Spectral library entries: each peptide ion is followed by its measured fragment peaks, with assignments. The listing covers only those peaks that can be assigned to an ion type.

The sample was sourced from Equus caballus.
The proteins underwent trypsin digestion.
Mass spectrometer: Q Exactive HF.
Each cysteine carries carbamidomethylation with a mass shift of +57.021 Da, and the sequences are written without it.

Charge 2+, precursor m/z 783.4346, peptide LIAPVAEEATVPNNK
130.087 2 y1-NH3
141.102 9 internal AP-CO
147.113 7 y1
169.098 11 internal AP
169.134 36 internal PV-CO
171.113 2 internal VA
197.129 17 internal PV
199.181 49 a2
201.088 5 internal AE
212.103 8 internal PN
227.176 30 b2
243.146 2 y2-H2O
244.130 2 y2-NH3
261.157 16 y2
268.166 21 internal APV
298.213 4 b3
326.147 8 internal PNN
330.131 6 internal AEE
339.204 4 internal APVA
358.173 5 y3-NH3
369.215 2 internal ATVP
375.200 5 y3
381.251 2 internal IAPV
397.209 11 internal PVAE
454.241 4 y4-H2O
455.225 15 y4-NH3
472.253 100 y4
526.252 6 internal PVAEE
571.321 7 y5
597.289 10 internal PVAEEA
672.368 4 y6
743.408 9 y7
872.447 8 y8
1001.493 8 y9
1072.530 15 y10
1171.590 4 y11
1268.651 5 y12
How sure: near certain

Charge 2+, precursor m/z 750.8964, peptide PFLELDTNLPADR
175.119 100 y1
217.134 67 a2
245.129 72 b2
487.254 24 b4
786.408 22 y7
901.436 21 y8
1143.559 18 y10
1256.642 33 y11
1403.710 19 y12
How sure: very likely

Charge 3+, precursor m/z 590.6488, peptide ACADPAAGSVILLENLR
133.044 3 imm. C(cam)
141.103 16 internal PA-CO
158.093 10 y1-NH3
169.098 15 internal PA
175.120 34 y1
199.181 21 internal IL-CO
200.140 7 internal NL-CO
204.081 9 a2
215.140 3 internal LE-CO
226.083 3 internal EN-H2O
227.176 17 internal IL
228.135 9 internal NL
232.076 27 b2
240.135 13 internal PAA
243.135 8 internal LE
244.093 3 internal EN
271.177 7 y2-NH3
284.125 9 internal ADP
288.204 7 y2
297.156 17 internal PAAG
303.113 6 b3
347.104 12 internal CAD
355.162 6 internal ADPA
357.178 7 internal LEN
385.221 11 y3-NH3
402.247 36 y3
418.140 17 b4
513.278 3 y4-H2O
515.193 7 b5
531.290 59 y4
586.231 38 b6
644.374 93 y5
657.270 13 b7
714.290 12 b8
757.459 100 y6
783.310 22 b9-H2O
801.323 15 b9
870.543 70 y7
882.379 12 b10-H2O
900.392 12 b10
969.611 8 y8
1113.661 8 y10
How sure: near certain